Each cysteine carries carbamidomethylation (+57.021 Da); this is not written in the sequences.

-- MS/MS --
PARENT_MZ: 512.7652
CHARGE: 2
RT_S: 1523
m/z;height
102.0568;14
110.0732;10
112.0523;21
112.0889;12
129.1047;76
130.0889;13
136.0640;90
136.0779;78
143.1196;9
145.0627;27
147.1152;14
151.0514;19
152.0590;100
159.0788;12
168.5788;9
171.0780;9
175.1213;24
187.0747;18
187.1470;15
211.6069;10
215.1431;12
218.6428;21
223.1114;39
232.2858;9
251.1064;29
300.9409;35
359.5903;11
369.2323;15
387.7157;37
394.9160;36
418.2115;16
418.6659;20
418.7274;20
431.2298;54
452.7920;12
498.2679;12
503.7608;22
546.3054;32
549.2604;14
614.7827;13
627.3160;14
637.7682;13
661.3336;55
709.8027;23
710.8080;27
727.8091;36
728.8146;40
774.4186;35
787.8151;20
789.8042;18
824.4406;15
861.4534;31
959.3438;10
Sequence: YSLDKNER
Estimated probability: 99%
Could also be: none in contention
Intensity explained: 35%
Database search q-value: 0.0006
Order not shown by the fragments: N6-E7
Identified fragments: 175.12 (y1); 418.21 (y3); 546.31 (y4); 661.33 (y5); 774.42 (y6); 387.72 (y6^2+); 861.45 (y7); 431.23 (y7^2+); 251.11 (b2); 223.11 (a2); 503.76 (p-18^2+); 102.06 (imm E); 112.09 (imm R-17); 136.08 (imm Y)

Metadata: The peptides come from proteins digested with trypsin. These are HCD spectra acquired on Q Exactive HF-X.